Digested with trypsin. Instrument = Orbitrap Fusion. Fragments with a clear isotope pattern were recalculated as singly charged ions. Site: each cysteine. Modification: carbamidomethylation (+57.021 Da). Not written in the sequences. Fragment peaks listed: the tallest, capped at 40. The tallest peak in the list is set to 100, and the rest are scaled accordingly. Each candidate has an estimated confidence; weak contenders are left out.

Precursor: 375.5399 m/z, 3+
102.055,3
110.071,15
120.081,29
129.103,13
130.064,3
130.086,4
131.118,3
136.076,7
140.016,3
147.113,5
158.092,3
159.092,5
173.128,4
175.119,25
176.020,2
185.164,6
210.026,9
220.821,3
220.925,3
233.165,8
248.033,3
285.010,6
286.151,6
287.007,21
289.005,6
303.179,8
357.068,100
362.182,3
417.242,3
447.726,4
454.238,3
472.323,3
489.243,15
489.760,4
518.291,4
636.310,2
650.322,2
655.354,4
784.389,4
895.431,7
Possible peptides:
- VLQEHTLER, 99%
Modifications: none
Chemical formula: C48H81N15O16
Stretches of unproven order: V1-Q3, L7-E8
Ion assignments: 102.055 is immonium E | 110.071 is immonium H | 158.092 is y1-NH3 | 175.119 is y1 | 185.164 is a2 | 286.151 is y2-H2O | 417.242 is y3 | 447.726 is y7-H2O²⁺ | 518.291 is y4 | 655.354 is y5 | 784.389 is y6 | 895.431 is y7-NH3